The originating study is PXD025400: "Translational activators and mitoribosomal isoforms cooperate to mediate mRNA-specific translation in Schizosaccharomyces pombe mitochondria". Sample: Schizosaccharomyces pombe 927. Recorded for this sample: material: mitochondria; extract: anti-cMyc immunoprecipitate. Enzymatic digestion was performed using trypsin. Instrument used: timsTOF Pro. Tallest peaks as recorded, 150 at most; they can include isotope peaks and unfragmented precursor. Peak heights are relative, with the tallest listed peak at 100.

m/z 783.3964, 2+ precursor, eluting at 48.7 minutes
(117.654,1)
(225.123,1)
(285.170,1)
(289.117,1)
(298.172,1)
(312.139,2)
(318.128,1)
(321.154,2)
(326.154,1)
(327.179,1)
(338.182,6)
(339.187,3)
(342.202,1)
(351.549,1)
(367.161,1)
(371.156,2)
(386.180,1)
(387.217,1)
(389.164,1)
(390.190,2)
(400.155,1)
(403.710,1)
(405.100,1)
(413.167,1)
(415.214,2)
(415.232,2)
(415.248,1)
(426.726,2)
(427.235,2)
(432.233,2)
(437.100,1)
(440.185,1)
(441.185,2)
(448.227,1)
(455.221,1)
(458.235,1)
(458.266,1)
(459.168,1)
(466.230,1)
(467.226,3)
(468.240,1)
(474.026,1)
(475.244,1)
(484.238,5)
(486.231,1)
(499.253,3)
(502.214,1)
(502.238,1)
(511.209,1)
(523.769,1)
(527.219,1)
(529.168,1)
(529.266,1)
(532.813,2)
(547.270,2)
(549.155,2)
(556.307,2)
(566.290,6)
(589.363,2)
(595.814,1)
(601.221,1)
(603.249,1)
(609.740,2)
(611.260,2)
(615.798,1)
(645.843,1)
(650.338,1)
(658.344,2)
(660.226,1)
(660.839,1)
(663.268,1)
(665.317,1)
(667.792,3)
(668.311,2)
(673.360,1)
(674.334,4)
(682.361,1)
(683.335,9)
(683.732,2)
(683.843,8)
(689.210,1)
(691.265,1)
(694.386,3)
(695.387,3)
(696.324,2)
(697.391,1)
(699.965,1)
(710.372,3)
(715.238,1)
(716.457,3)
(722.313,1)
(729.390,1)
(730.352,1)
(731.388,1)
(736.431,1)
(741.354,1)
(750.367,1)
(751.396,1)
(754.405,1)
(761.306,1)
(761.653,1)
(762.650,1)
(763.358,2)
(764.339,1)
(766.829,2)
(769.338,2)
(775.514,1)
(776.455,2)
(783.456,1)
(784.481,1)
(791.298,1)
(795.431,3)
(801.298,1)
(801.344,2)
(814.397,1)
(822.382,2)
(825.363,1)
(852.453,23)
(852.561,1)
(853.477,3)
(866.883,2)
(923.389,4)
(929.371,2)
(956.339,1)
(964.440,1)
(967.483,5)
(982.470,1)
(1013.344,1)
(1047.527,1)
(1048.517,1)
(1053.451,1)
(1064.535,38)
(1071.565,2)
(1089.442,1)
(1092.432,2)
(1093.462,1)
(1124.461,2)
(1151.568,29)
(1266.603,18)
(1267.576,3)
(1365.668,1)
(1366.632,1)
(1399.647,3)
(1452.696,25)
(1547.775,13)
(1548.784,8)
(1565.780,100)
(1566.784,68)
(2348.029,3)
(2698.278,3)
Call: ISVDSPDGTKVEYR - confident, 99%
Elemental formula: C67H108N18O25
Calculated monoisotopic mass: 1564.7733 Da
Precursor mass error: +3.2 ppm
Intensity explained: 65%
Source protein: rRNA 2'-O-methyltransferase fibrillarin (fib1, P35551)
Organism: Schizosaccharomyces pombe
Stretches of unproven order: Y13-R14
Annotated peaks: 321.154 y2-NH3+ | 338.182 y2+ | 339.187 y2+ iso1 | 371.156 internal PDGT | 389.164 internal SVDS | 415.214 b4+ | 426.726 y7++ | 467.226 y3+ | 475.244 y8-H2O++ | 484.238 y8++ | 499.253 internal PDGTK | 523.769 y9-H2O++ | 566.290 y4+ | 674.334 y12-H2O++ | 683.335 y12++ | 683.843 y12++ iso1 | 694.386 y5+ | 696.324 b7-H2O+ | 795.431 y6+ | 852.453 y7+ | 967.483 y8+ | 982.470 b10-H2O+ | 1047.527 y9-NH3+ | 1064.535 y9+ | 1151.568 y10+ | 1266.603 y11+ | 1365.668 y12+ | 1452.696 y13+ | 1565.780 p+ | 1566.784 p+ iso1